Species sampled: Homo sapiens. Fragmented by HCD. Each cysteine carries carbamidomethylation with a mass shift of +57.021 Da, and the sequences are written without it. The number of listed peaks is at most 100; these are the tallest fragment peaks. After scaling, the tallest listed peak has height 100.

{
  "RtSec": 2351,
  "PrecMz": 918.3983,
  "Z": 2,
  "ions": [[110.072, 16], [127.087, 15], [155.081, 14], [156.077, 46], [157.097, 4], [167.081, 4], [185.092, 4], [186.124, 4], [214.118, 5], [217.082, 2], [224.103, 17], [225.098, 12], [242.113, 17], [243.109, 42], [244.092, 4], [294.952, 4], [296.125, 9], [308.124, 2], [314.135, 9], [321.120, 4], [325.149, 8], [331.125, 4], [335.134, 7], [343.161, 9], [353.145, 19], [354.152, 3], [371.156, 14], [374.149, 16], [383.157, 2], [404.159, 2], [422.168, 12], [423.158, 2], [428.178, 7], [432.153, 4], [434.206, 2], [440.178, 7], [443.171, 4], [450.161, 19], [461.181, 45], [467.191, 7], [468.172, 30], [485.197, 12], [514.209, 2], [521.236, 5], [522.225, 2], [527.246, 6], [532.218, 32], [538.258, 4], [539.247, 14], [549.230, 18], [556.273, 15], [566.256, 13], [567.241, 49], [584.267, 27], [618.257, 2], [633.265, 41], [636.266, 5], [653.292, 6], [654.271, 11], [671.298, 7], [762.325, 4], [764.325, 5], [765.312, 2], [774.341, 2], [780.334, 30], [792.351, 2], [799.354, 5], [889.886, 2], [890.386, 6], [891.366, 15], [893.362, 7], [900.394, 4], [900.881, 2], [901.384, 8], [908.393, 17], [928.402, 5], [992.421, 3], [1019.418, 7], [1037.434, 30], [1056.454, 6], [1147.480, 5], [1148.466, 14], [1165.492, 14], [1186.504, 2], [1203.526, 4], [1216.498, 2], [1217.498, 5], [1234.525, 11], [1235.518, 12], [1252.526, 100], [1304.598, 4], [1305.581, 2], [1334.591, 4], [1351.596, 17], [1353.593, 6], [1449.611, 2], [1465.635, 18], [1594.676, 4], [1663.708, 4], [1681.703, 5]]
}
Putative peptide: GPSENVSQEQFTASMSH
Confidence: 0.99
Modifications: none
Molecular formula: C75H114N22O30S
Calculated mass: 1834.7792 Da
Share of listed intensity explained: 83%
Bond coverage: 16 of 16
Protein match: MTOR-associated protein MEAK7 (MEAK7, Q6P9B6)
Location: 81-97
Order taken from the database: none
Fragment annotation:
mz,ion
1252.526,y11
567.241,b6-NH3
156.077,y1
461.181,y4
243.109,y2
633.265,y6
532.218,y5
468.172,b5-NH3
1037.434,y9
780.334,y7
584.267,b6
353.145,b4-H2O
1465.635,y13
908.393,y8
242.113,b3
1351.596,y12
224.103,b3-H2O
110.072,Imm-H
374.149,y3
556.273,a6
891.366,y8-NH3
127.087,a2
155.081,b2
371.156,b4
1165.492,y10
1148.466,y10-NH3
566.256,b6-H2O
225.098,y2-H2O
485.197,b5
1235.518,y11-H2O M+1
1234.525,y11-H2O
654.271,b7-NH3
314.135,int(PSE)
343.161,a4
296.125,int(PSE-H2O)
428.178,int(PSEN)
671.298,b7
1019.418,y9-H2O
467.191,b5-H2O
653.292,b7-H2O
890.386,y8-H2O
527.246,int(PSENV)
1056.454,b10
928.402,b9
1147.480,y10-H2O
214.118,a3
799.354,b8
1681.703,y15
1203.526,b11
443.171,y4-H2O
185.092,int(PS)
157.097,int(PS-CO)
762.325,y7-H2O
167.081,int(PS-H2O)
1594.676,y14
331.125,int(SEN)
244.092,int(EN)
217.082,int(SE)
889.886,y16^2
514.209,y5-H2O
1186.504,b11-NH3
618.257,y11-NH3^2